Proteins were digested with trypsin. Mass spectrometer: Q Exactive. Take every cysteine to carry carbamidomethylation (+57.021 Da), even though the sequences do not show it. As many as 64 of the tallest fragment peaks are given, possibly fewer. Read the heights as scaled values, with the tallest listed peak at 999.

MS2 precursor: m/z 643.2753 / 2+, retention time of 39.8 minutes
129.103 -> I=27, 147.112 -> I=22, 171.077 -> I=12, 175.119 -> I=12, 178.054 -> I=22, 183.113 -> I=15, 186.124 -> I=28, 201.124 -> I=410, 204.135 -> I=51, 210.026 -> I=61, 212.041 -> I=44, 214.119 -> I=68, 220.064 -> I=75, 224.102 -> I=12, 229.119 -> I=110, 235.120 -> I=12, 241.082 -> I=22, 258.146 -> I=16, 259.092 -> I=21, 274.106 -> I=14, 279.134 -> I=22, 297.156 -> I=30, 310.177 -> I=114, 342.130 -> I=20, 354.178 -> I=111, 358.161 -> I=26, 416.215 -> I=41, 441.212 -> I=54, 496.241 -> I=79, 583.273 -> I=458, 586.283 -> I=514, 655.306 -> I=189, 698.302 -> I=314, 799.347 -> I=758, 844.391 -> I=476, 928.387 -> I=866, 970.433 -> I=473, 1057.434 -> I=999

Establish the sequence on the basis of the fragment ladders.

In neutral form, the 2+ precursor at m/z 643.2753 has a mass of 1284.536 Da.

The y series goes from the C-terminus, and its starting value is water plus a proton (19.018):
y1 147.112: +128.094 = K
y2 310.177: +163.065 = Y
y? 496.241: +186.064 = possibly W, or A + D, or E + G (order not shown)
y? 583.273: +87.032 = S
y? 698.302: +115.029 = D
y? 799.347: +101.045 = T
y? 928.387: +129.040 = E
y? 1057.434: +129.047 = E
The whole peptide (MH+) lies 228.11 above the last y ion, matching possibly D + L/I, or E + V, or M + P (order not shown)

b series read N-terminus first; origin at a proton (1.007):
b2 229.119: +228.112 = possibly D + L/I, or E + V, or M + P (order not shown)
b3 358.161: +129.042 = E

Reading, N- to C-terminus: {228.112}EETDS{186.064}YK (unresolved stretches are given as masses).

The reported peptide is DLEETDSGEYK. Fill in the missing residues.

Gap 228.112 -> DL (228.111)
Gap 186.064 -> GE (186.064)
Calculated mass 1284.536 Da; observed 1284.536 Da.

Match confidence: 99%
Annotated peaks: 147.112 is y1; 310.177 is y2; 496.241 is y4; 583.273 is y5; 698.302 is y6; 799.347 is y7; 928.387 is y8; 1057.434 is y9; 229.119 is b2; 358.161 is b3; 129.103 is y1-H2O; 201.124 is a2; 241.082 is internal EE-H2O; 259.092 is internal EE; 274.106 is internal SGE